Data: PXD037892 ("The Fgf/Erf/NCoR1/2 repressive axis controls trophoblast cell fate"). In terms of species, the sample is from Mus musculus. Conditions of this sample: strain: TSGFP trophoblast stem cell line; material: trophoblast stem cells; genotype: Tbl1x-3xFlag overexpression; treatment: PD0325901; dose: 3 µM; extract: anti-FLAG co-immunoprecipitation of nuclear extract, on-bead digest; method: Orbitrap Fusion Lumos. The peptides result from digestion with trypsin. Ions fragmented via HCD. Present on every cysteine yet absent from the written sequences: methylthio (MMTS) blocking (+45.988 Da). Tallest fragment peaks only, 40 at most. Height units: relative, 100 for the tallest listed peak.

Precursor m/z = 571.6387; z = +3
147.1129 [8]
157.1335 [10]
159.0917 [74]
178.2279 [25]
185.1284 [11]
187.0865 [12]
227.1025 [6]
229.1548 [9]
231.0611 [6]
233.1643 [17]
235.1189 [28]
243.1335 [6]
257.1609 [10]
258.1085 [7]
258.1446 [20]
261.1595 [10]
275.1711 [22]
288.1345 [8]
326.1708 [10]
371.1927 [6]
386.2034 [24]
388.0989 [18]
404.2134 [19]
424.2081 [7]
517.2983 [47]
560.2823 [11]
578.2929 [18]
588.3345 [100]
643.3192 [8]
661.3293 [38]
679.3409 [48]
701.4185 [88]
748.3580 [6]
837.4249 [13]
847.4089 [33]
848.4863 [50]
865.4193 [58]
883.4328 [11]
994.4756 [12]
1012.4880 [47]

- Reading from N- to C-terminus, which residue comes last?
  Lysine, written K.

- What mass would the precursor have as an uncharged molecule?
  1711.894 Da, from (m/z − 1.00728) × 3.

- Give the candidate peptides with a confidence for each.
  #1 HPTLETWFLALEQK 99%

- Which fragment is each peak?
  {"147.1129": "y1", "275.1711": "y2", "404.2134": "y3", "517.2983": "y4", "588.3345": "y5", "701.4185": "y6", "848.4863": "y7", "235.1189": "b2", "578.2929": "b5", "679.3409": "b6", "865.4193": "b7", "1012.4880": "b8", "257.1609": "y2-H2O", "258.1446": "y2-NH3", "386.2034": "y3-H2O", "560.2823": "b5-H2O", "661.3293": "b6-H2O", "847.4089": "b7-H2O", "424.2081": "b7-H2O²⁺", "994.4756": "b8-H2O", "837.4249": "a7", "157.1335": "internal-LA-CO", "185.1284": "internal-LA", "233.1643": "internal-FL-CO", "243.1335": "internal-LE", "258.1085": "internal-EQ", "261.1595": "internal-FL", "288.1345": "internal-TW", "371.1927": "internal-LEQ", "159.0917": "W immonium"}